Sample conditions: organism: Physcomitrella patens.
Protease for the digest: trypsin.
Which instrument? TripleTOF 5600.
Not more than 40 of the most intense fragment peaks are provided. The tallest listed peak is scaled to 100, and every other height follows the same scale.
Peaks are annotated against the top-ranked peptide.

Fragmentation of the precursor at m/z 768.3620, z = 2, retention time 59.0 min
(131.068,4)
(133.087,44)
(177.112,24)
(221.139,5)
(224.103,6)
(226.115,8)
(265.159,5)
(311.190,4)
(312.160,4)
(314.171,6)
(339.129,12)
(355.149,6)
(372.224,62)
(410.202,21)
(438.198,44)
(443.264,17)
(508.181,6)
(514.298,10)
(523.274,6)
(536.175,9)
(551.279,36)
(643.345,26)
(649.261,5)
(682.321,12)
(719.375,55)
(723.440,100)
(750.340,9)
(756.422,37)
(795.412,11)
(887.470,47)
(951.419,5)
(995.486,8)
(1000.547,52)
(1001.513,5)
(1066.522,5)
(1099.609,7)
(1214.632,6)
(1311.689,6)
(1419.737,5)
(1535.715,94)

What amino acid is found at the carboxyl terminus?
K, lysine.

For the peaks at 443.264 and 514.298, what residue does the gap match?
A gap of 71.034 fits alanine (A), residue mass 71.037.

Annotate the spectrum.
372.22 y4; 443.26 y5; 514.30 y6; 643.35 y7; 756.42 y8; 887.47 y9; 1000.55 y10; 1099.61 y11; 1214.63 y12; 1311.69 y13; 536.18 b5; 649.26 b6; 224.10 b3-H3PO4; 339.13 b4-H3PO4; 438.20 b5-H3PO4; 551.28 b6-H3PO4; 682.32 b7-H3PO4; 795.41 b8-H3PO4; 995.49 b10-H3PO4; 1066.52 b11-H3PO4; 508.18 a5; 719.38 p-H3PO4 2+; 1535.72 p; 314.17 internal-IEA

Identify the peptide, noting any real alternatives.
GS(ph)PDVLMIEAAPGAK
Estimated probability: 99%

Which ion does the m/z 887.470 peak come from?
m/z 887.470 is labelled y9, which refers to the last 9 residues (MIEAAPGAK), charge 1+.